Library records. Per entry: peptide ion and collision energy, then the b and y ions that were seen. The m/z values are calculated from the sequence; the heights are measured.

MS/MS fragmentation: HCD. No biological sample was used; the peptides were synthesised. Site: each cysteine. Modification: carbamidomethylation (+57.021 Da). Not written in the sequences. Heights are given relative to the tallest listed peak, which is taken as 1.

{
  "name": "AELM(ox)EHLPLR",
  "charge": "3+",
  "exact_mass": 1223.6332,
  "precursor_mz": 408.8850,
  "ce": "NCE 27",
  "Mz": [175.119, 193.132, 201.087, 288.203, 318.203, 382.724, 385.256, 456.242, 498.340, 512.784, 577.305, 635.399, 727.308, 764.441, 911.477],
  "I": [0.150, 0.014, 0.277, 0.051, 0.095, 0.069, 0.517, 0.350, 0.215, 1.000, 0.308, 0.176, 0.016, 0.194, 0.014],
  "ann": ["y1", "y3^2", "b2", "y2", "y5^2", "y6^2", "y3", "y7^2", "y4", "y8^2", "y9^2", "y5", "b6", "y6", "y7"]
}

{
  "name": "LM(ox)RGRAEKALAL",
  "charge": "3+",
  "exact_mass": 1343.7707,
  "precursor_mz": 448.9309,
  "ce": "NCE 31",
  "Mz": [132.102, 203.139, 261.127, 315.679, 316.223, 415.719, 479.766, 515.285, 571.827, 607.345, 616.351],
  "I": [1.000, 0.738, 0.012, 0.041, 0.017, 0.079, 0.224, 0.773, 0.757, 0.686, 0.270],
  "ann": ["y1", "y2", "b2", "b5^2", "y3", "b7^2", "b8^2", "b9^2", "b10^2", "b11^2", "y11^2"]
}

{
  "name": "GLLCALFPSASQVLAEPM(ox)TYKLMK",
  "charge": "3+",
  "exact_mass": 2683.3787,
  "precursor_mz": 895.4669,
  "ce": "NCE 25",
  "Mz": [147.113, 171.113, 284.197, 444.228, 514.269, 515.265, 628.349, 775.417, 955.492, 1027.531, 1029.026, 1030.539, 1085.568, 1121.087, 1156.574, 1201.102, 1227.611, 1340.695],
  "I": [0.021, 0.090, 0.151, 0.082, 0.042, 0.267, 0.249, 0.237, 1.000, 0.186, 0.422, 0.344, 0.202, 0.116, 0.059, 0.111, 0.073, 0.071],
  "ann": ["y1", "b2", "b3", "b4", "y8^2", "b5", "b6", "b7", "y17^2", "y8", "y18^2", "b10", "y19^2", "y20^2", "y9", "y21^2", "y10", "y11"]
}

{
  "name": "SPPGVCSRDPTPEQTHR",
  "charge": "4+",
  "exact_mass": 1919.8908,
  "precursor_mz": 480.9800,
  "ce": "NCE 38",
  "Mz": [156.593, 175.119, 181.100, 185.092, 207.116, 282.145, 312.178, 384.193, 413.226, 541.284, 579.609, 662.324, 670.327, 742.339, 767.379, 791.873, 820.384, 868.427, 868.910, 965.480, 1080.507],
  "I": [0.017, 0.714, 0.027, 0.485, 0.012, 0.016, 0.203, 0.285, 0.384, 0.568, 0.017, 0.143, 0.323, 0.419, 1.000, 0.170, 0.928, 0.055, 0.023, 0.500, 0.028],
  "ann": ["y2^2", "y1", "y4^3", "b2", "y3^2", "b3", "y2", "y6^2", "y3", "y4", "y15^3", "y11^2", "y5", "y12^2", "y6", "y13^2", "y14^2", "y7", "y15^2", "y8", "y9"]
}

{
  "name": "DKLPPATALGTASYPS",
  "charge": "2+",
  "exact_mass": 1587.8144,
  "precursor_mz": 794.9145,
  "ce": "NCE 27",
  "Mz": [106.050, 203.103, 244.129, 357.213, 366.166, 454.266, 533.301, 551.319, 568.819, 612.335, 622.356, 682.304, 693.867, 723.404, 742.393, 795.388, 907.525, 964.546, 1065.594, 1136.631, 1223.663, 1232.616, 1386.726],
  "I": [0.005, 1.000, 0.043, 0.078, 0.090, 0.021, 0.012, 0.029, 0.011, 0.042, 0.018, 0.008, 0.036, 0.016, 0.028, 0.365, 0.029, 0.013, 0.016, 0.029, 0.054, 0.044, 0.114],
  "ann": ["y1", "y2", "b2", "b3", "y3", "b4", "b11^2", "b5", "b12^2", "b13^2", "b6", "y7", "b14^2", "b7", "b15^2", "y8", "b9", "b10", "b11", "b12", "b13", "y13", "b14"]
}

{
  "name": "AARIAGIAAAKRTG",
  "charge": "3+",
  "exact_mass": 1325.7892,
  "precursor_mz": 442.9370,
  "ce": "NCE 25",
  "Mz": [143.081, 177.087, 231.145, 242.156, 266.664, 270.666, 299.183, 302.182, 327.208, 333.188, 337.701, 362.727, 394.243, 398.245, 412.267, 422.754, 433.764, 458.272, 461.283, 483.304, 514.814, 532.320, 540.325, 575.862, 592.865, 603.357, 628.383, 653.409, 674.394, 724.446, 795.484, 866.521],
  "I": [0.052, 0.019, 0.053, 0.022, 0.264, 0.028, 0.039, 0.615, 0.148, 0.143, 0.991, 0.362, 0.061, 0.152, 0.023, 0.043, 0.030, 0.046, 0.494, 0.073, 0.066, 0.903, 0.865, 0.024, 0.017, 0.899, 0.023, 1.000, 0.656, 0.518, 0.151, 0.051],
  "ann": ["b2", "y2", "y4^2", "b5^2", "y5^2", "b6^2", "b3", "y6^2", "b7^2", "y3", "y7^2", "b8^2", "y8^2", "b9^2", "b4", "y9^2", "b10^2", "y10^2", "y4", "b5", "y11^2", "y5", "b6", "b12^2", "y12^2", "y6", "y13^2", "b7", "y7", "b8", "b9", "b10"]
}

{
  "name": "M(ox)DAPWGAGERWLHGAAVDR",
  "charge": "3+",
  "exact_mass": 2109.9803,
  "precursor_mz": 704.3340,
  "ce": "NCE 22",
  "Mz": [175.119, 263.070, 334.107, 363.188, 460.251, 531.289, 588.310, 590.820, 655.342, 683.852, 693.817, 719.371, 725.369, 747.882, 762.346, 838.453, 840.921, 889.448, 924.966, 968.942, 982.480, 1386.626],
  "I": [0.097, 0.335, 0.442, 0.099, 0.018, 0.020, 0.112, 0.022, 0.015, 0.113, 0.026, 0.034, 0.112, 0.180, 0.071, 0.015, 0.087, 1.000, 0.107, 0.055, 0.054, 0.024],
  "ann": ["y1", "b2", "b3", "y7^2", "y4", "y5", "y6", "y10^2", "y11^2", "y12^2", "b12^2", "y13^2", "y7", "y14^2", "b13^2", "y8", "y15^2", "y16^2", "y17^2", "b18^2", "y18^2", "b12"]
}

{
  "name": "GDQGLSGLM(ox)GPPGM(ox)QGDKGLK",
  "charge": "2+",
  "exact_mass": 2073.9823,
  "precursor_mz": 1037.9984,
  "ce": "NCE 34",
  "Mz": [147.113, 173.056, 301.114, 317.218, 358.136, 445.313, 471.220, 558.252, 560.340, 572.295, 600.806, 615.273, 617.362, 674.323, 802.892, 875.393, 949.477, 1029.467, 1046.530, 1143.583, 1183.541, 1200.604, 1347.640],
  "I": [0.198, 0.133, 0.215, 0.609, 0.679, 0.815, 0.230, 0.111, 0.128, 0.249, 0.087, 0.150, 0.462, 0.151, 0.160, 0.088, 0.156, 0.116, 0.364, 0.732, 0.094, 1.000, 0.310],
  "ann": ["y1", "b2", "b3", "y3", "b4", "y4", "b5", "b6", "y5", "y11^2", "y12^2", "b7", "y6", "y13^2", "y16^2", "b9", "y9", "b11", "y10", "y11", "b13", "y12", "y13"]
}

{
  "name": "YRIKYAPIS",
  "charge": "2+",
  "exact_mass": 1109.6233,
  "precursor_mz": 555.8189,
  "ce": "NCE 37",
  "Mz": [106.050, 219.134, 316.187, 320.172, 387.224, 398.229, 433.256, 446.756, 503.298, 561.351, 724.414, 795.451, 892.504],
  "I": [0.065, 0.085, 0.297, 0.142, 0.023, 0.139, 0.470, 0.453, 0.058, 0.193, 0.269, 1.000, 0.027],
  "ann": ["y1", "y2", "y3", "b2", "y4", "b6^2", "b3", "b7^2", "b8^2", "b4", "b5", "b6", "b7"]
}